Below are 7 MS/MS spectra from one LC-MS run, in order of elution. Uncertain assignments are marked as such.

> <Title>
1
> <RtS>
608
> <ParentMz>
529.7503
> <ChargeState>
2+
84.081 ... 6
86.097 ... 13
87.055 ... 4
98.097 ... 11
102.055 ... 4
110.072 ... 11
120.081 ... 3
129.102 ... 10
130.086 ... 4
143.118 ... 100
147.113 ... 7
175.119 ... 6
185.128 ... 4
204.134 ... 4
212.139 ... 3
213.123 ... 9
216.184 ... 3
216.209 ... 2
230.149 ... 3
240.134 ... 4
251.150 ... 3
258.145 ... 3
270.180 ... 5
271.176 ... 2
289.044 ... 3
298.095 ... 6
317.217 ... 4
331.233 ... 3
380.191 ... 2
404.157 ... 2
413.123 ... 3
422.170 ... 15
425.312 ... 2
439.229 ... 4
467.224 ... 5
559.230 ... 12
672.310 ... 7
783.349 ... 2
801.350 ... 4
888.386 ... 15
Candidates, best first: {"(+57.02)-LSELHC(+57.02)DK": "fairly confident"}
Molecular formula: C43H71N13O16S | Calculated monoisotopic mass: 1057.4862 Da | Order taken from the database: C6-D7
Peak labels: 84.08 immonium K-17, 86.10 immonium L/I, 102.06 immonium E, 110.07 immonium H, 129.10 y1-18, 130.09 y1-17, 143.12 a1, 147.11 y1, 230.15 a2, 240.13 b2-18, 251.15 int. LH, 258.15 b2, 298.10 int. HC(+57.02), 380.19 int. ELH, 404.16 y3-18, 413.12 int. HC(+57.02)D, 422.17 y3, 467.22 int. SELH, 559.23 y4, 672.31 y5, 783.35 y6-18, 801.35 y6, 888.39 y7

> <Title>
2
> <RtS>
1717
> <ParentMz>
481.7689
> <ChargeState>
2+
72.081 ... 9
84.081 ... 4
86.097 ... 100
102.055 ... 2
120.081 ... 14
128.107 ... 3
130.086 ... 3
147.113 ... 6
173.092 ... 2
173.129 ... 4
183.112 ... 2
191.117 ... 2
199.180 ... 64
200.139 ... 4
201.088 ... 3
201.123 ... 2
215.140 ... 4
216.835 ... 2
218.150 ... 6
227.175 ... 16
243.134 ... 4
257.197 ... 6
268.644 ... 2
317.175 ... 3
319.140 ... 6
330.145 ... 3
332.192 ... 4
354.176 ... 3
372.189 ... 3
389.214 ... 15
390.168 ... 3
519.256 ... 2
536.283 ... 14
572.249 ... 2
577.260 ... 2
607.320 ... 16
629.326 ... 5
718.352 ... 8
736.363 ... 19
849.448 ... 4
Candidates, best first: {"ILEAFGNAK": "tentative", "LLEAFGNAK": "tentative"}
Peak labels, assuming the first: 84.08 immonium K-17, 86.10 immonium L/I, 102.06 immonium E, 120.08 immonium F, 130.09 y1-17, 147.11 y1, 173.09 int. EA-28, 199.18 a2, 200.14 y2-18, 201.09 int. EA, 201.12 y2-17, 215.14 int. LE-28, 218.15 y2, 227.18 b2, 243.13 int. LE, 268.64 y5^2, 319.14 int. FGN, 332.19 y3, 372.19 y4-17, 389.21 y4, 519.26 y5-17, 536.28 y5, 607.32 y6, 718.35 y7-18, 736.36 y7, 849.45 y8

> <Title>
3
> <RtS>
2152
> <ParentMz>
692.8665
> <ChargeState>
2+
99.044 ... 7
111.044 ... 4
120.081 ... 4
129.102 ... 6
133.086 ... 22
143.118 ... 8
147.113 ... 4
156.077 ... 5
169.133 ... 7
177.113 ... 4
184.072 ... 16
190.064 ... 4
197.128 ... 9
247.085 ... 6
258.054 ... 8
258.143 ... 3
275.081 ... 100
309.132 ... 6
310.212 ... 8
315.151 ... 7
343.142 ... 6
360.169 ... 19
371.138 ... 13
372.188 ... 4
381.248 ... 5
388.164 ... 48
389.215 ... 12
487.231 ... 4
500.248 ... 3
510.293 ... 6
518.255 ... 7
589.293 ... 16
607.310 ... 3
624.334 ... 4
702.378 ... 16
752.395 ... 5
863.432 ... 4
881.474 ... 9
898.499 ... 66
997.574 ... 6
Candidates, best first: {"(+57.02)-C(+57.02)GLVPVLAENQK": "leaning"}
Peak labels: 129.10 y1-18, 147.11 y1, 169.13 int. VP-28, 190.06 a1, 197.13 int. VP, 247.09 a2, 258.14 y2-17, 275.08 b2, 310.21 int. LVP, 360.17 a3, 372.19 y3-17, 381.25 int. PVLA, 388.16 b3, 389.22 y3, 487.23 b4, 500.25 y4-18, 510.29 int. PVLAE, 518.26 y4, 589.29 y5, 624.33 int. PVLAEN, 702.38 y6, 881.47 y8-17, 898.50 y8, 997.57 y9

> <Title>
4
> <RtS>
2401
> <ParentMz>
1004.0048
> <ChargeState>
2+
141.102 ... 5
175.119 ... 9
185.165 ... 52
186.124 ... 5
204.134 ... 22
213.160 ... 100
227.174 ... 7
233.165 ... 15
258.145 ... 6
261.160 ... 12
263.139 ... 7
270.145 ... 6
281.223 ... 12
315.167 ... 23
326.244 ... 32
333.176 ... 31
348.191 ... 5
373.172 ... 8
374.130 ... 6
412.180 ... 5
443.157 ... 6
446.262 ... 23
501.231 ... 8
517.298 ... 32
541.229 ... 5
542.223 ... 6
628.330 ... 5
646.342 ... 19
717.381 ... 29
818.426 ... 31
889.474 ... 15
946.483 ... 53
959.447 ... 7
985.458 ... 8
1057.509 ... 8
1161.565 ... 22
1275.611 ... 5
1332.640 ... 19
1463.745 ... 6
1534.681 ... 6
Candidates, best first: {"VLLFSDGNSQGATAEAIEK(+57.02)": "tentative", "VLLFSDGNSQGATAEAIE(+57.02)K": "doubtful"}
Peak labels, assuming the first: 185.17 a2, 186.12 y1-18, 204.13 y1, 213.16 b2, 227.17 int. LL, 233.17 int. LF-28, 261.16 int. LF, 315.17 y2-18, 326.24 b3, 333.18 y2, 348.19 int. LFS, 373.17 int. ATAE, 374.13 int. SDGN, 446.26 y3, 517.30 y4, 628.33 y5-18, 646.34 y5, 717.38 y6, 818.43 y7, 946.48 y9, 1057.51 y10-17, 1161.57 y11, 1275.61 y12, 1332.64 y13

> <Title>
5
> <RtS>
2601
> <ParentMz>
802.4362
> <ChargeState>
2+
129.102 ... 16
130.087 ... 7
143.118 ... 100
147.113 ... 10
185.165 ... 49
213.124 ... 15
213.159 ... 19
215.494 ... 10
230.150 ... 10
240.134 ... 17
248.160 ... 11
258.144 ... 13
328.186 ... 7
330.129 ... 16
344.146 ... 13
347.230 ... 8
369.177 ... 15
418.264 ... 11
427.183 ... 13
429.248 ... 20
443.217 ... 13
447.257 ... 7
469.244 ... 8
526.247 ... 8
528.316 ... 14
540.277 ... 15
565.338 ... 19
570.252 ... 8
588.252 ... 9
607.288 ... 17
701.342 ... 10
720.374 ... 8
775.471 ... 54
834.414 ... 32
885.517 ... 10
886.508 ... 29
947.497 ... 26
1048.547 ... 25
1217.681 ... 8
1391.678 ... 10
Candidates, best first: {"(+57.02)-LSESNIQPIFAVTK": "leaning"}
Peak labels: 129.10 y1-18, 130.09 y1-17, 143.12 a1, 147.11 y1, 230.15 a2, 240.13 b2-18, 248.16 y2, 258.14 b2, 347.23 y3, 369.18 b3-18, 418.26 y4, 429.25 int. PIFA, 528.32 int. PIFAV, 565.34 y5, 570.25 b5-18, 588.25 b5, 701.34 b6, 775.47 y7, 885.52 y8-18, 886.51 y8-17, 1217.68 y11

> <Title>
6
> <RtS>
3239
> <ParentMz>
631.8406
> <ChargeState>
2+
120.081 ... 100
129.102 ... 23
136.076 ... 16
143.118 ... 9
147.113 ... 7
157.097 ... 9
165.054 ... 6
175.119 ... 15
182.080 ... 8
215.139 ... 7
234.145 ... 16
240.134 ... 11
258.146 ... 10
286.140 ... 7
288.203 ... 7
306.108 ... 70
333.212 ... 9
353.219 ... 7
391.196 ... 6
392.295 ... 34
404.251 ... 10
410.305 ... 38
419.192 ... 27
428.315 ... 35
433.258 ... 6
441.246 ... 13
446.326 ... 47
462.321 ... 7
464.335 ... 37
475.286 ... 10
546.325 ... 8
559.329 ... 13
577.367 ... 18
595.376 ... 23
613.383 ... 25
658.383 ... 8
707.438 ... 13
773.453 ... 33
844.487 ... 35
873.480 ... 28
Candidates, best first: {"(+43.01)-DFLAGGIAAAVSK": "fairly confident"}
Molecular formula: C56H91N15O18 | Calculated monoisotopic mass: 1261.6667 Da | Protein's organism: Mus musculus | Order taken from the database: D1-F2, G5-I7
Peak labels: 120.08 immonium F, 129.10 y1-18, 147.11 y1, 234.15 y2, 240.13 int. AVS-18, 258.15 int. AVS, 306.11 b2, 333.21 y3, 391.20 a3, 404.25 y4, 419.19 b3, 475.29 y5, 546.33 y6, 773.45 y9, 844.49 y10

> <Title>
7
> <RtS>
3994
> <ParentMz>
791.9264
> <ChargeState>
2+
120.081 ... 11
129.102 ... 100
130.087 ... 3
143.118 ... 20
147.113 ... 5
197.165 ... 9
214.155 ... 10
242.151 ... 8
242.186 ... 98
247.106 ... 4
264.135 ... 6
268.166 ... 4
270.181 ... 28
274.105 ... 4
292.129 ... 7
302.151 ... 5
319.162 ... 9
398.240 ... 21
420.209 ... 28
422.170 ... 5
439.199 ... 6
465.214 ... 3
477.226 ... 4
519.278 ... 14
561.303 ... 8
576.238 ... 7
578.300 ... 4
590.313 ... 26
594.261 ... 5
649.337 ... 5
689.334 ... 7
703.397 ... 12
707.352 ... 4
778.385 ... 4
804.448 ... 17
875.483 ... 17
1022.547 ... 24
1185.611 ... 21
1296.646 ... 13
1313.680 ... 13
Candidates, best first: {"(+57.02)-VIQYFATIAVTGDK": "leaning"}
Peak labels: 120.08 immonium F, 129.10 a1, 130.09 y1-17, 147.11 y1, 214.16 int. IQ-28, 242.15 int. IQ, 242.19 a2, 264.14 int. QY-28, 270.18 b2, 274.11 int. TGD, 292.13 int. QY, 319.16 y3, 398.24 b3, 420.21 y4, 439.20 int. QYF, 519.28 y5, 561.30 b4, 590.31 y6, 703.40 y7, 804.45 y8, 875.48 y9, 1022.55 y10, 1185.61 y11, 1296.65 y12-17, 1313.68 y12

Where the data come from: The origin of the sample is Mus musculus. The study asks whether intra-articular senolytic treatment (UBX0101, a p53/MDM2 interaction inhibitor) changes oxidative post-translational modifications (advanced glycation and lipoxidation end products) and protein abundance in knee joint cartilage of young and aged mice with surgically induced osteoarthritis. Young (10 week) and aged (19 month) male mice received anterior cruciate ligament transection and then vehicle or UBX0101 injections, and cartilage proteins were analysed by label-free proteomics. Cartilage digested with hyaluronidase and collagenase, sequential 1 M NaCl then guanidine HCl extraction, SDS-PAGE and trypsin digestion; label-free LC-MS/MS on Q Exactive HF with open search for oxidative PTMs. Experimental condition: strain: C57BL/6; material: knee joint cartilage; health: osteoarthritis (anterior cruciate ligament transection). The enzyme used for digestion was trypsin. Spectrometer: Q Exactive HF.